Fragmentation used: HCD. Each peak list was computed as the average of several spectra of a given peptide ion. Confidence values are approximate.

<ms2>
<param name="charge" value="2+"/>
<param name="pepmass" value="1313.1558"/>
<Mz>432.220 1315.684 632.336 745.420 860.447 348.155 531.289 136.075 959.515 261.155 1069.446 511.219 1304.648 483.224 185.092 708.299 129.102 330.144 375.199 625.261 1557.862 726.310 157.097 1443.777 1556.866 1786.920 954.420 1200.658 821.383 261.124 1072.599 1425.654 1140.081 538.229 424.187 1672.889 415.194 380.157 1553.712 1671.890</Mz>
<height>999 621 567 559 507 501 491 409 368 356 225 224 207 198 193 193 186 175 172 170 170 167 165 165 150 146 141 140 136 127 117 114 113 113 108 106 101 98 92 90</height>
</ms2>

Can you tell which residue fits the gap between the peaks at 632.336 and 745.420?
Subtraction gives 113.084, which matches the residue mass of leucine or isoleucine (L/I) (113.084).

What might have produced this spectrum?
SPYYNTIDDLKDQIVDLTVGNNK
Estimated probability: 99%

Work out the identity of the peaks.
261.155: y2, 375.199: y3, 432.220: y4, 531.289: y5, 632.336: y6, 745.420: y7, 860.447: y8, 959.515: y9, 1072.599: y10, 1200.658: y11, 1315.684: y12, 1443.777: y13, 1556.866: y14, 1671.890: y15, 1786.920: y16, 185.092: b2, 348.155: b3, 511.219: b4, 625.261: b5, 726.310: b6, 954.420: b8, 1069.446: b9, 1425.654: b12, 1553.712: b13, 129.102: y1-H2O, 415.194: y4-NH3, 330.144: b3-H2O, 708.299: b6-H2O, 821.383: b7-H2O, 157.097: a2, 483.224: a4, 1304.648: prec-NH3^2+, 261.124: int(PY), 424.187: int(PYY), 538.229: int(PYYN), 136.075: immonium Y, 1557.862: y14 isotope, 1672.889: y15 isotope